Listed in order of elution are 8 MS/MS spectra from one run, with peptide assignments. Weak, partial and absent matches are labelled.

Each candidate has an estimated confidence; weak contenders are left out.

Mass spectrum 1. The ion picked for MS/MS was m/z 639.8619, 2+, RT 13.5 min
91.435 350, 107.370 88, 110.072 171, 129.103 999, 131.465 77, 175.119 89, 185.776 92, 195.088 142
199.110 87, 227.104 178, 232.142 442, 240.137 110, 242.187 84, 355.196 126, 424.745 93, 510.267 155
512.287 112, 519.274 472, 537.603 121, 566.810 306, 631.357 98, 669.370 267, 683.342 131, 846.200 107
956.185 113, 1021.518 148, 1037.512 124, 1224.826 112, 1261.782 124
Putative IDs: {"KGIFWKTWGR": 0.40}
Assigned peaks: 175.119 y1, 232.142 y2, 519.274 y4, 566.810 y9-18^2, 631.357 prec-17^2

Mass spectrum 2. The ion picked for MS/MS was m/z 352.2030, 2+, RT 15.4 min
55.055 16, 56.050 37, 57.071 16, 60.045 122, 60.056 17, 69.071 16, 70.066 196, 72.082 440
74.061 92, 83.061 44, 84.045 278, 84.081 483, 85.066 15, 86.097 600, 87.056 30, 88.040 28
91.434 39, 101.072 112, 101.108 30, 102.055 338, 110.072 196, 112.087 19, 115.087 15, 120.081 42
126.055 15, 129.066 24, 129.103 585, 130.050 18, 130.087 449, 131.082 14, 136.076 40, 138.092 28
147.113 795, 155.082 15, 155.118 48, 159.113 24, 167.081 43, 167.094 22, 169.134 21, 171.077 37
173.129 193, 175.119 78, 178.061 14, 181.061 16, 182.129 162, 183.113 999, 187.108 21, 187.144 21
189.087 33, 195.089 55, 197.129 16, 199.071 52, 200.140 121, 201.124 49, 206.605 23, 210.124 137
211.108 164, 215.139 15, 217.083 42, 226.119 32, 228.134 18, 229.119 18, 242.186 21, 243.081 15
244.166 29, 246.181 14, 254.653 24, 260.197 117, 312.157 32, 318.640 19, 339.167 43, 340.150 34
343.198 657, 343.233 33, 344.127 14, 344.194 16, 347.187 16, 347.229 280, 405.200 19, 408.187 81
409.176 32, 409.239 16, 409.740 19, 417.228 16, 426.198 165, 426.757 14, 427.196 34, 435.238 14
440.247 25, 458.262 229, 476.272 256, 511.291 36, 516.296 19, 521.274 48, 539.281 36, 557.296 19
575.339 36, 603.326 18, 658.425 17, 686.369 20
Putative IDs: no reliable match

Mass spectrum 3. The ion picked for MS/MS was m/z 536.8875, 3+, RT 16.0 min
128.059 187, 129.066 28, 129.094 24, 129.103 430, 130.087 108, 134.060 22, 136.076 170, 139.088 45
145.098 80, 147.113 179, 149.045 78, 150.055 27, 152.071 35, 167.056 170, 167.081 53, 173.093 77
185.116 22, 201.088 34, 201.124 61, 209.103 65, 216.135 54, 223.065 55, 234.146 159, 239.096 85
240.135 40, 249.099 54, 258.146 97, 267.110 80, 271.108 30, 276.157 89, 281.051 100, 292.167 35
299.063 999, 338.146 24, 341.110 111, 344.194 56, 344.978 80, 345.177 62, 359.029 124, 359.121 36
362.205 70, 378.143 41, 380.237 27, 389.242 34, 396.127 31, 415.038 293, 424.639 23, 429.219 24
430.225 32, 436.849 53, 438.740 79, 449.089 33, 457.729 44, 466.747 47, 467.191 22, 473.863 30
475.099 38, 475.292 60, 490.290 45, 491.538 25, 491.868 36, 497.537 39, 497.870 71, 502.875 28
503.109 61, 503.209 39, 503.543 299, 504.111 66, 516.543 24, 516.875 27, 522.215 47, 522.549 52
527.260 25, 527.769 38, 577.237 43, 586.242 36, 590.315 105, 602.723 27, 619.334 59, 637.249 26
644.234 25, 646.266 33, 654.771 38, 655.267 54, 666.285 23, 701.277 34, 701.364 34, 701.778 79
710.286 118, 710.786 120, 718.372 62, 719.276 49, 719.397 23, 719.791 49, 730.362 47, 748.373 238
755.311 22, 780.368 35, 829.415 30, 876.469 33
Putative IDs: no confident match

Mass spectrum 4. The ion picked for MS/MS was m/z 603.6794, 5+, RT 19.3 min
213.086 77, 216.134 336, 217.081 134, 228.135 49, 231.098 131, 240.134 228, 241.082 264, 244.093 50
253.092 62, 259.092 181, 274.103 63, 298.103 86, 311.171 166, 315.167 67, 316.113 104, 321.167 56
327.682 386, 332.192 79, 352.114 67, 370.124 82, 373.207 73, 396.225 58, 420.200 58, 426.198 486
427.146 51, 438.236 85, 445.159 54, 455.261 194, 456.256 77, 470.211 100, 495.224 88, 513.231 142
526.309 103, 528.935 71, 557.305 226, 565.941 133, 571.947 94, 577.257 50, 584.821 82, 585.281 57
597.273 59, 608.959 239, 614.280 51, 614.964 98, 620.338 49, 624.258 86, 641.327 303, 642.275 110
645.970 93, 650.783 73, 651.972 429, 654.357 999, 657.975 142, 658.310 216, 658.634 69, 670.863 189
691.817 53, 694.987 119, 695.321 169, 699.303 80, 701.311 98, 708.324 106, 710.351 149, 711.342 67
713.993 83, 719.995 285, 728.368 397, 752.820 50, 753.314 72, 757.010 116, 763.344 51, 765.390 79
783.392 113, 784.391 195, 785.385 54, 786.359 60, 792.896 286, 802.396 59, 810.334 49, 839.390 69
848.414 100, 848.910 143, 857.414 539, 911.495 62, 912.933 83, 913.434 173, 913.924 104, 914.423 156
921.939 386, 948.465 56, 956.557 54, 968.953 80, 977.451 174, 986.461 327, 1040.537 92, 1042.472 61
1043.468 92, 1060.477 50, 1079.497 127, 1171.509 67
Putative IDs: {"SKPAAADSEGEEEEEDTAKEKEPPQQGK": 0.99}
Assigned peaks: 332.192 y3, 557.305 y5, 654.357 y6, 327.682 y6^2, 783.392 y7, 911.495 y8, 456.256 y8^2, 1040.537 y9, 584.821 y10^2, 620.338 y11^2, 670.863 y12^2, 792.896 y14^2, 528.935 y14^3, 571.947 y15^3, 921.939 y16^2, 614.964 y16^3, 986.461 y17^2, 657.975 y17^3, 1079.497 y19^2, 719.995 y19^3, 216.134 b2, 455.261 b5, 228.135 b5^2, 641.327 b7, 321.167 b7^2, 914.423 b10, 1043.468 b11, 315.167 y3-17, 765.390 y7-18, 784.391 y14-17^2, 848.414 y15-18^2, 848.910 y15-17^2, 912.933 y16-18^2, 913.434 y16-17^2, 977.451 y17-18^2, 1042.472 y18-17^2, 438.236 b5-17, 710.351 b8-18, 839.390 b9-18, 420.200 b9-18^2, 513.231 b11-18^2, 642.275 b13-18^2, 217.081 SE internal, 231.098 EE-28 internal, 240.134 PAA internal, 241.082 EE-18 internal, 259.092 EE internal, 274.103 ADS internal, 298.103 EGE-18 internal, 311.171 PAAA internal, 316.113 EGE internal, 426.198 PAAAD internal, 445.159 EGEE internal, 658.310 y17^3 M+1

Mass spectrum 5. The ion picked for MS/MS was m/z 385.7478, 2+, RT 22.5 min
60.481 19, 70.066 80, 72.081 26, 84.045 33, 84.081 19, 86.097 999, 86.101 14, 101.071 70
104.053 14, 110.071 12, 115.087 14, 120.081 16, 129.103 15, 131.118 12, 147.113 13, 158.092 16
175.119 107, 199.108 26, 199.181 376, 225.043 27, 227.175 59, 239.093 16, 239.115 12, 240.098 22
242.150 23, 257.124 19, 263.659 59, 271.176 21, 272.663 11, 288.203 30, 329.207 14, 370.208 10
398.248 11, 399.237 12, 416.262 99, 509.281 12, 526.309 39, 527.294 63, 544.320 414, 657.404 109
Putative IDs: {"LLQVAAR": 0.55}
Assigned peaks: 175.119 y1, 416.262 y4, 544.320 y5, 272.663 y5^2, 657.404 y6, 329.207 y6^2, 227.175 b2, 158.092 y1-17, 398.248 y4-18, 399.237 y4-17, 527.294 y5-17, 199.181 a2, 242.150 LQ internal, 370.208 QVAA internal, 72.081 imm V, 84.045 imm Q-17, 86.097 imm L/I, 101.071 imm Q

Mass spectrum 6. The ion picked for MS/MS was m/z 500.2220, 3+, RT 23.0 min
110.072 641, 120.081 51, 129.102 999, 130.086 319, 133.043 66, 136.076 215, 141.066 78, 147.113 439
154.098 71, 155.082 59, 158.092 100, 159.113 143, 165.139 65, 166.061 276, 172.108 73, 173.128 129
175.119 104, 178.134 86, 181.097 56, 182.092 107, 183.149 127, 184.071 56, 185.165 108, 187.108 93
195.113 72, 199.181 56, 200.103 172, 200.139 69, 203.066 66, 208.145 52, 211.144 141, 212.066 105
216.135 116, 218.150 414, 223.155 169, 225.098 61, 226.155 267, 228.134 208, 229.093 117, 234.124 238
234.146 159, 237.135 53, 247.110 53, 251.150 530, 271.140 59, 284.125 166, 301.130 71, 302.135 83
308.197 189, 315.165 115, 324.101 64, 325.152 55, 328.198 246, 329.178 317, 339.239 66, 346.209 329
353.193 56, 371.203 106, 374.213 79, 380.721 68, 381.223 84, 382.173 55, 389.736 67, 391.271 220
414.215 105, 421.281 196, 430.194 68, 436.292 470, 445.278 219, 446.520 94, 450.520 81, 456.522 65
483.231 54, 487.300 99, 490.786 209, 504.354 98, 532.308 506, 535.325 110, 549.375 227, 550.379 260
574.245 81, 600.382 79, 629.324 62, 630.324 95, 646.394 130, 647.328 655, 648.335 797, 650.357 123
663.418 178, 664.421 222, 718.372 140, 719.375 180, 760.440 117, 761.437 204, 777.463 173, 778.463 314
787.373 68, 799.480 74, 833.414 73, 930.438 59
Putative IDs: unidentified
Seems to contain ions of: KPPLLNNADSVQAK [z=3] - 147.113 y1, 218.150 y2, 226.155 b2, 346.209 y3, 436.292 b4, 445.278 y4, 532.308 y5, 549.375 b5, 663.418 b6, 718.372 y7, 777.463 b7

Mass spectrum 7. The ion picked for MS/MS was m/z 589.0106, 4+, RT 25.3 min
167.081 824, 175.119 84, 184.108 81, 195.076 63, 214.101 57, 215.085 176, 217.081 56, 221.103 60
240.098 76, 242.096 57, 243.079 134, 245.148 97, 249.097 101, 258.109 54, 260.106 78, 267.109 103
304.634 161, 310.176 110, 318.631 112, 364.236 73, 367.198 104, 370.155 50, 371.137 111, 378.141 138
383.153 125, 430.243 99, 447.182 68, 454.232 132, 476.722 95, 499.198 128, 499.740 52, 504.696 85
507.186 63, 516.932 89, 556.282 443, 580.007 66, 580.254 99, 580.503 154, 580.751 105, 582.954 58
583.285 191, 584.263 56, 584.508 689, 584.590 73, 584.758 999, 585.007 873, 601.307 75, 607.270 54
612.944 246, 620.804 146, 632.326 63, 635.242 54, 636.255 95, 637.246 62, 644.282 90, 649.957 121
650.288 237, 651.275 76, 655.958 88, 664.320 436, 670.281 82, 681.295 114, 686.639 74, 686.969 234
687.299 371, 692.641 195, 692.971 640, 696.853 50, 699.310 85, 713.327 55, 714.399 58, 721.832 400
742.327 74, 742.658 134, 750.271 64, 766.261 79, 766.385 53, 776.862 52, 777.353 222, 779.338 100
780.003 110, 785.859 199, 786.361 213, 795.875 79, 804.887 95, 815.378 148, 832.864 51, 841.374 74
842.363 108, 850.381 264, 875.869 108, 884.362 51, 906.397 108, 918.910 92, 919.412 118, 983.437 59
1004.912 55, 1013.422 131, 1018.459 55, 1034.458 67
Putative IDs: {"QMQEHEQDSELREQMSGYK": 0.99}
Assigned peaks: 310.176 y2, 367.198 y3, 454.232 y4, 713.327 y6, 842.363 y7, 499.740 y8^2, 556.282 y9^2, 620.804 y10^2, 664.320 y11^2, 721.832 y12^2, 785.859 y13^2, 850.381 y14^2, 918.910 y15^2, 612.944 y15^3, 983.437 y16^2, 655.958 y16^3, 742.327 y18^3, 260.106 b2, 776.862 y13-18^2, 777.353 y13-17^2, 841.374 y14-18^2, 242.096 b2-18, 243.079 b2-17, 370.155 b3-18, 371.137 b3-17, 499.198 b4-18, 636.255 b5-18, 637.246 b5-17, 318.631 b5-18^2, 383.153 b6-18^2, 447.182 b7-18^2, 504.696 b8-18^2, 875.869 b14-18^2, 1013.422 b17-18^2, 584.508 prec-18^4, 584.758 prec-17^4, 217.081 SE internal, 240.098 QE-18 internal, 249.097 EH-18 internal, 258.109 QE internal, 267.109 EH internal, 585.007 prec-17^4 M+1, 742.658 y18^3 M+1, 786.361 y13^2 M+1, 919.412 y15^2 M+1

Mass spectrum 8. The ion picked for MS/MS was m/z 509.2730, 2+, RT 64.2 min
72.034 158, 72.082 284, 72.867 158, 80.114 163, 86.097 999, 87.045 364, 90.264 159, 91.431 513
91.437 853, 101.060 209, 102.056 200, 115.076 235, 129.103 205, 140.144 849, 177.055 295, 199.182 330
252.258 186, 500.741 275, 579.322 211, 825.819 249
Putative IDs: no peptide assigned

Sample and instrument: Derived from Mus musculus. Experimental condition: strain: B16F10; material: cells; genotype: stable expression of TurboID-MFN2; extract: streptavidin pull-down of biotinylated proteins. Protease used: trypsin. Fragment spectra were generated by HCD and measured on Q Exactive.